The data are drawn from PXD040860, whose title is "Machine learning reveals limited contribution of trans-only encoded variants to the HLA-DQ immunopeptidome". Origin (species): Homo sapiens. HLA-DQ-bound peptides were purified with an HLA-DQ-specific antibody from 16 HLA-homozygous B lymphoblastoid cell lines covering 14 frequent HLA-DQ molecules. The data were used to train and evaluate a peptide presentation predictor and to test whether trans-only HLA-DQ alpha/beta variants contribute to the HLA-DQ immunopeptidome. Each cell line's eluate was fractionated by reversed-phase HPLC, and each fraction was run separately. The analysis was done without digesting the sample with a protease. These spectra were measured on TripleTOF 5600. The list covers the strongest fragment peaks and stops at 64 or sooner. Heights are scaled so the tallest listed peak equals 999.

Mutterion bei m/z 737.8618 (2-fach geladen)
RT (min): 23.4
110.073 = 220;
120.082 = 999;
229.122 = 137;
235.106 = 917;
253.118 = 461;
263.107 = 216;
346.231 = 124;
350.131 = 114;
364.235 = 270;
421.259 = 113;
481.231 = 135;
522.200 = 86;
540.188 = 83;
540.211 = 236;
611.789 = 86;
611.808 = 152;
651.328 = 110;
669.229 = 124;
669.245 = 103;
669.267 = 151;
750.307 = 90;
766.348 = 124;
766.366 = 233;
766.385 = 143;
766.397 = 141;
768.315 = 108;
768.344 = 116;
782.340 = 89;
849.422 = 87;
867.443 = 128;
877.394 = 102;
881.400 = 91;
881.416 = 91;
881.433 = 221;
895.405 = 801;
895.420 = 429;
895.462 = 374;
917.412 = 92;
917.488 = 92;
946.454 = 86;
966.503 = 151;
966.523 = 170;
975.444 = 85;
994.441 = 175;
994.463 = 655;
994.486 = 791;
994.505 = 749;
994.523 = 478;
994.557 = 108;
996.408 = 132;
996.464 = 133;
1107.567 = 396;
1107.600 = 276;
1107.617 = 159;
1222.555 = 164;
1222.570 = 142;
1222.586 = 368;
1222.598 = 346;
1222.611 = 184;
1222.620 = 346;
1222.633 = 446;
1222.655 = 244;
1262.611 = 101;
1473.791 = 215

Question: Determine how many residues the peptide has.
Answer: Its length is 13 residues.

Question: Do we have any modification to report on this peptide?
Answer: No modification to report.

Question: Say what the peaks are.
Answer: 253.118: y2+ +FS, 481.231: y4+ +ID, 364.235: b3+ +IIH, 421.259: b4+ +G, 766.366: b7+ +TED, 895.420: b8+ +E, 994.486: b9+ +V, 1107.567: b10+ +I, 1222.598: b11+ +D, 611.808: b11++, 235.106: y2-H2O+, 350.131: y3-H2O+, 346.231: b3-H2O+, 877.394: b8-H2O+, 966.503: a9+, 110.073: H immonium, 120.082: F immonium

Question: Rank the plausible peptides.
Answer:
- IIHGTEDEVIDFS (firm, 99%)

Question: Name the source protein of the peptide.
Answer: Alpha/beta hydrolase domain-containing protein 17A (ABHD17A, Q96GS6), residues 249 to 261 (not unique: other genes encoding it, 1).

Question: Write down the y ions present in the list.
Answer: y2 and y4.